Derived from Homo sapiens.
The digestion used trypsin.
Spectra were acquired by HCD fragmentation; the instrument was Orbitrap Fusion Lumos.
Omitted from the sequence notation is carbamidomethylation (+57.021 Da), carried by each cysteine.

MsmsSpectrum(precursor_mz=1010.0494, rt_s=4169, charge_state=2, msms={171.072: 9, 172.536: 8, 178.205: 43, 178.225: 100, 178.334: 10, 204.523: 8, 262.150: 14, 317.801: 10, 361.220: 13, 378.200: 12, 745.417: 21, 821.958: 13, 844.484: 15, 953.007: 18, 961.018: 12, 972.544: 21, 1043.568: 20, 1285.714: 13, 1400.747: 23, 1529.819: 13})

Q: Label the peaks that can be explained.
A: 262.150: y2 | 361.220: y3 | 745.417: y7 | 844.484: y8 | 972.544: y9 | 1043.568: y10 | 1285.714: y11 | 1400.747: y12 | 378.200: b3

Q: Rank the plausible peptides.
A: LYTLQDK(gg)AQVADVVVSR (99%)

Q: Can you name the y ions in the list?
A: y2, y3, y7, y8, y9, y10, y11 and y12.

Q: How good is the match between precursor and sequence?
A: Referenced to the computed m/z of 1010.0471, the error is +2.3 ppm.